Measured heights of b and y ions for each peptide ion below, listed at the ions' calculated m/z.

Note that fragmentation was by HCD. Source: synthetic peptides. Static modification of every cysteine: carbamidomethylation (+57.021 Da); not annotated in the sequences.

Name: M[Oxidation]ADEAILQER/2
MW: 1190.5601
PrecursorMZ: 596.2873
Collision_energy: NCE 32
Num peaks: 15
175.1190 21 y1
219.0798 68 b2
304.1616 18 y2
334.1067 30 b3
432.2201 41 y3
463.1493 17 b4
534.1865 19 b5
545.3042 100 y4
647.2705 6 b6
658.3882 70 y5
729.4254 77 y6
760.3546 2 b7
858.4680 59 y7
973.4949 98 y8
1044.5320 28 y9

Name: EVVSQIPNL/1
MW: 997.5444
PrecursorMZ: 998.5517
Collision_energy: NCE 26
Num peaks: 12
229.1183 5 b2
246.1448 2 y2
328.1867 12 b3
343.1976 54 y3
415.2187 5 b4
456.2816 18 y4
543.2773 53 b5
584.3402 2 y5
656.3614 100 b6
671.3723 3 y6
753.4141 2 b7
770.4407 2 y7

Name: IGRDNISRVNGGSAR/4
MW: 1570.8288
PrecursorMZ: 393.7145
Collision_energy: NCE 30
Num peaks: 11
175.1190 2 y1
333.1881 2 y3
447.2310 2 y5
452.2414 21 y9^2
467.9150 2 y13^3
486.9222 100 y14^3
508.7834 2 y10^2
556.2838 5 b5
561.2739 1 y6
565.8049 2 y11^2
623.3184 2 y12^2

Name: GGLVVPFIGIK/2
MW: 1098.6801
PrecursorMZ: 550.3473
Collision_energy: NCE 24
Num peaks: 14
147.1128 3 y1
228.1343 49 b3
317.2183 4 y3
327.2027 65 b4
337.7154 5 y6^2
387.2496 1 y7^2
426.2711 33 b5
430.3024 1 y4
493.3259 2 y9^2
577.3708 2 y5
674.4236 100 y6
773.4920 66 y7
783.4763 1 b8
872.5604 24 y8

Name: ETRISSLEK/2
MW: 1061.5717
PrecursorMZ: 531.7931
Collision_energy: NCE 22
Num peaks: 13
147.1128 25 y1
276.1554 9 y2
387.1987 1 b3
389.2395 1 y3
458.7404 2 b8^2
467.2718 100 y8^2
476.2715 2 y4
500.2827 2 b4
563.3035 2 y5
587.3148 1 b5
676.3876 1 y6
787.4308 10 b7
916.4734 26 b8

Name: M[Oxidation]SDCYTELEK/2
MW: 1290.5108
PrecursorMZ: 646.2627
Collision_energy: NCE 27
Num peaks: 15
147.1128 30 y1
235.0747 66 b2
276.1554 37 y2
350.1017 17 b3
389.2395 30 y3
471.7155 15 y7^2
510.1323 12 b4
518.2820 23 y4
529.2289 7 y8^2
619.3297 80 y5
774.2433 10 b6
782.3931 77 y6
942.4237 67 y7
1057.4507 100 y8
1144.4827 58 y9

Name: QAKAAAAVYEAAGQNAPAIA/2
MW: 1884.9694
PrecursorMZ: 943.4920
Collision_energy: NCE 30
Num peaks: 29
200.1030 11 b2
203.1390 23 y2
274.1761 5 y3
371.2289 100 y4
399.2350 5 b4
442.2660 15 y5
470.2722 11 b5
502.2640 10 b10^2
537.7825 13 b11^2
541.3093 18 b6
573.3011 3 b12^2
601.8118 3 b13^2
612.3464 14 b7
665.8411 3 b14^2
711.4148 30 b8
722.8626 8 b15^2
741.3890 3 y8
758.3812 39 b16^2
812.4261 3 y9
842.4261 3 b18^2
874.4781 10 b9
883.4632 3 y10
1003.5208 12 b10
1074.5579 13 b11
1145.5950 12 b12
1202.6165 5 b13
1330.6750 6 b14
1444.7179 5 b15
1515.7550 18 b16

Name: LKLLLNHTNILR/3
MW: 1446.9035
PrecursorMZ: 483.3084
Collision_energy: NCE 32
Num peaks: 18
175.1190 24 y1
242.1863 30 b2
288.2030 7 y2
355.2704 16 b3
377.2219 27 y6^2
401.2871 5 y3
434.2434 32 y7^2
468.3544 4 b4
490.7854 45 y8^2
515.3300 27 y4
547.3275 60 y9^2
603.8695 100 y10^2
616.3777 60 y5
667.9170 30 y11^2
753.4366 44 y6
867.4796 53 y7
980.5636 33 y8
1093.6477 6 y9

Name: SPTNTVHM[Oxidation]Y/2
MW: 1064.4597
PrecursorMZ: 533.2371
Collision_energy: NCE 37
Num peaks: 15
182.0812 18 y1
185.0921 61 b2
286.1397 14 b3
329.1166 43 y2
369.1825 11 b7^2
400.1827 9 b4
466.1755 100 y3
489.7211 18 y8^2
501.2303 17 b5
565.2439 13 y4
600.2988 5 b6
666.2916 17 y5
737.3577 4 b7
780.3345 26 y6
881.3822 41 y7

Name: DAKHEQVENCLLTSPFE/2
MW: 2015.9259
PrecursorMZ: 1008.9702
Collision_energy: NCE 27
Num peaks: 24
295.1288 15 y2
392.1816 100 y3
479.2137 34 y4
580.2613 7 y5
581.2678 5 b5
606.2591 3 b10^2
662.8011 9 b11^2
693.3454 5 y6
709.3264 4 b6
719.3432 7 b12^2
769.8670 7 b13^2
806.4294 2 y7
808.3948 10 b7
813.3831 9 b14^2
861.9094 3 b15^2
935.4436 6 b16^2
937.4374 6 b8
951.4567 1 y16^2
1051.4803 4 b9
1211.5110 2 b10
1324.5950 6 b11
1437.6791 7 b12
1538.7268 1 b13
1625.7588 2 b14

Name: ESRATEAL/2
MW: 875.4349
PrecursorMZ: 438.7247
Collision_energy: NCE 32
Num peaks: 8
132.1019 68 y1
203.1390 25 y2
373.1830 4 b3
444.2201 3 b4
545.2678 20 b5
674.3104 100 b6
745.3475 59 b7
747.3995 4 y7

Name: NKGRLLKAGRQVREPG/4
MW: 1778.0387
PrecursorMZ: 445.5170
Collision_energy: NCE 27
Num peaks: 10
173.0921 4 y2
341.7216 1 b6^2
449.7463 1 y8^2
485.2649 13 y9^2
512.9742 100 y14^3
536.3253 1 b14^3
549.3123 12 y10^2
555.6725 44 y15^3
605.8544 3 y11^2
662.3964 1 y12^2